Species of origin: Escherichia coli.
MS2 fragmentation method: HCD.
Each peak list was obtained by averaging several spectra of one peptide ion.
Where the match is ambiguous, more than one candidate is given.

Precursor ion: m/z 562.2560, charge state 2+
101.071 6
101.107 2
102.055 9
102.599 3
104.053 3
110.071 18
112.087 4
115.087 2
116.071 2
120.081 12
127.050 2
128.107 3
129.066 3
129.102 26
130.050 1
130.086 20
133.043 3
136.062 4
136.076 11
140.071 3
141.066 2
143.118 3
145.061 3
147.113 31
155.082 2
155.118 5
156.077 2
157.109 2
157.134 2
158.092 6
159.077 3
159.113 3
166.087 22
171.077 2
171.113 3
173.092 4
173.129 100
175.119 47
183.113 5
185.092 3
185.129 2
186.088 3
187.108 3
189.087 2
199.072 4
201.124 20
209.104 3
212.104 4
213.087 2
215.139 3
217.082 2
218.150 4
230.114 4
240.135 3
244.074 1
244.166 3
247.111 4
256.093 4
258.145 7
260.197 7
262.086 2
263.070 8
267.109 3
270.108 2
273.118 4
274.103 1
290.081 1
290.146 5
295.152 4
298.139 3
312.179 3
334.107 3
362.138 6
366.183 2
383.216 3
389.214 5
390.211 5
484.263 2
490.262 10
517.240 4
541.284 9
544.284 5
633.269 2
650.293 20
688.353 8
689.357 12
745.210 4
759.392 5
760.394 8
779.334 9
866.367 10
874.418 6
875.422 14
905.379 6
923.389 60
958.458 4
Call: SLGSEC(cam)TVDR, 99%
Mods: carbamidomethylation on C6 | Elemental formula: C43H74N14O19S | Calculated monoisotopic mass: 1122.4975 Da | Intensity explained: 50%
Marked peaks: 102.055: immonium E | 112.087: immonium R-NH3 | 127.050: int(GS-H2O) | 133.043: immonium C(cam) | 143.118: int(LG-CO) | 145.061: int(GS) | 157.109: y1-H2O | 158.092: y1-NH3 | 171.113: int(LG) | 173.129: a2 | 175.119: y1 | 183.113: b2-H2O | 189.087: int(SE-CO) | 199.072: int(SE-H2O) | 201.124: b2 | 217.082: int(SE) | 240.135: b3-H2O | 244.074: int(C(cam)T-H2O) | 256.093: int(GSE-H2O) | 258.145: b3 | 262.086: int(C(cam)T) | 273.118: y2-NH3 | 274.103: int(GSE) | 290.081: int(EC(cam)) | 290.146: y2 | 389.214: y3 | 490.262: y4 | 633.269: y5-NH3 | 650.293: y5 | 779.334: y6 | 866.367: y7 | 905.379: y8-H2O | 923.389: y8